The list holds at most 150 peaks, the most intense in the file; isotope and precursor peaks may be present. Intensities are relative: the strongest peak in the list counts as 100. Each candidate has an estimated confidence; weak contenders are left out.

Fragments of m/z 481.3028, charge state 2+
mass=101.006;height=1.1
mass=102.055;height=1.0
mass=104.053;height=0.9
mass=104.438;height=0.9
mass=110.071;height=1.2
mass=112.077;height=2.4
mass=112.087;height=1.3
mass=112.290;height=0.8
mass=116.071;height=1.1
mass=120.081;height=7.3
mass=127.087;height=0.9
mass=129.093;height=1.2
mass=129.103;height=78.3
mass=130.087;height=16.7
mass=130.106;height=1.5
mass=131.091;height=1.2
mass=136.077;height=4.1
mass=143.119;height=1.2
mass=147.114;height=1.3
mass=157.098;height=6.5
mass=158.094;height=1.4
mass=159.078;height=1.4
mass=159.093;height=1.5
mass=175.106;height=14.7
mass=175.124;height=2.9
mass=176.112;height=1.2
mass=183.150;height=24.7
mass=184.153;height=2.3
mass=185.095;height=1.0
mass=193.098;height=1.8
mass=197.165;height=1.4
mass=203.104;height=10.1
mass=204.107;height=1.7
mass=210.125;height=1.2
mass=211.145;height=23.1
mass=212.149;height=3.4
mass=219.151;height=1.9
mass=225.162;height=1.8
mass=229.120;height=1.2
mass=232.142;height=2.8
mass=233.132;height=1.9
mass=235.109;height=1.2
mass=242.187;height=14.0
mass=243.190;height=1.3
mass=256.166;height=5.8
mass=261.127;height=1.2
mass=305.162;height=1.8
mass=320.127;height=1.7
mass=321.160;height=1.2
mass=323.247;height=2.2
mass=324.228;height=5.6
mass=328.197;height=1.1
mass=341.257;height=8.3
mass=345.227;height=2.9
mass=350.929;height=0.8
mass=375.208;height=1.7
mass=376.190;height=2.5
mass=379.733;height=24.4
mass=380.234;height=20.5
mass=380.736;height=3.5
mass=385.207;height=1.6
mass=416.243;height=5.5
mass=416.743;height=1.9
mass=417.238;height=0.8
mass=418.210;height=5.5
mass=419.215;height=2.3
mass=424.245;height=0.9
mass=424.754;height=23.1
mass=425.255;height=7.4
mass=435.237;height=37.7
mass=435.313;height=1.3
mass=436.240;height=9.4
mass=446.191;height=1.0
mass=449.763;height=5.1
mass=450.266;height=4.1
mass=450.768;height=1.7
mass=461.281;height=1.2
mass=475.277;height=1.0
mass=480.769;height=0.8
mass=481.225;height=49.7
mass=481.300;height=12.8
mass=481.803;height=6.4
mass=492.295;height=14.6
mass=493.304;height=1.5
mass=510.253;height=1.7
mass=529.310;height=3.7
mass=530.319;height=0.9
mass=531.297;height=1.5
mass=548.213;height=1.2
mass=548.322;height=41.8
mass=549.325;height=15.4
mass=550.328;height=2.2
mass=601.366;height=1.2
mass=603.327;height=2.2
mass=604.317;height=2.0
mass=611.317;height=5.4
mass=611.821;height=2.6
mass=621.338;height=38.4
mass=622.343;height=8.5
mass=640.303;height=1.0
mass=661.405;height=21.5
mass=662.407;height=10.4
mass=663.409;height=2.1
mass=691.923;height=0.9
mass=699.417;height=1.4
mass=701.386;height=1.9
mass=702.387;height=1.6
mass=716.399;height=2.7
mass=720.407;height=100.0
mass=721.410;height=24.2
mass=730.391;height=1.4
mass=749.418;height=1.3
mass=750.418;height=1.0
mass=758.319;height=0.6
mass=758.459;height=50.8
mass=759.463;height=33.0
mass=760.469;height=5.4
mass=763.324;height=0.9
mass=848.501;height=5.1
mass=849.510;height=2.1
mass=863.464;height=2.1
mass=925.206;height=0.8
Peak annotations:
232.14 → y2 +GR
345.23 → y3 +L
492.30 → y4 +F
621.34 → y5 +E
720.41 → y6 +V
848.50 → y7 +K
424.75 → y7++
242.19 → b2 +LK
341.26 → b3 +V
158.09 → y1-NH3
328.20 → y3-NH3
603.33 → y5-H2O
604.32 → y5-NH3
416.24 → y7-NH3++
225.16 → b2-NH3
323.25 → b3-H2O
324.23 → b3-NH3
481.30 → precursor++
376.19 → int(VEF)
102.06 → imm E
112.09 → imm R-NH3
120.08 → imm F
243.19 → b2 13C
416.74 → y7-NH3++ 13C
425.26 → y7++ 13C
481.80 → precursor++ 13C
622.34 → y5 13C
721.41 → y6 13C
849.51 → y7 13C
Candidates, best first:
1) LKVEFLGR - 90%
Modifications: none
Explained intensity: 33%
Backbone bonds with an ion: 6 of 7
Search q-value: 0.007
From protein: Glucose-1-phosphate thymidylyltransferase (rfbA, Q72DK4)
Residues: 210-217
Organism: Nitratidesulfovibrio vulgaris
Precursor neutral mass: 960.591 Da
Order not fixed by the main ion series: G7-R8
Further peaks fit a co-eluting peptide: TTPLLPYR (2+), giving b2 203.10, y3 435.24, y4 548.32, y5 661.41, y6 758.46

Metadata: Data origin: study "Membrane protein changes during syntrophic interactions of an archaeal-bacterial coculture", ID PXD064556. Organisms in this study: Nitratidesulfovibrio vulgaris str. Hildenborough and Methanococcus maripaludis S2. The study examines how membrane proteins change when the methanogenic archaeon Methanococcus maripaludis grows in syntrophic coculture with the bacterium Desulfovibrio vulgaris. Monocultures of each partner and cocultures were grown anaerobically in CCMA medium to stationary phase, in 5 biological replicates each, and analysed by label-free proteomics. Conditions of this sample: material: whole cells; medium: CCMA medium, anaerobic, 37 °C; time: stationary phase. Enzymatic digestion was performed using trypsin. The spectra come from Orbitrap Exploris 480, and fragmentation was by HCD.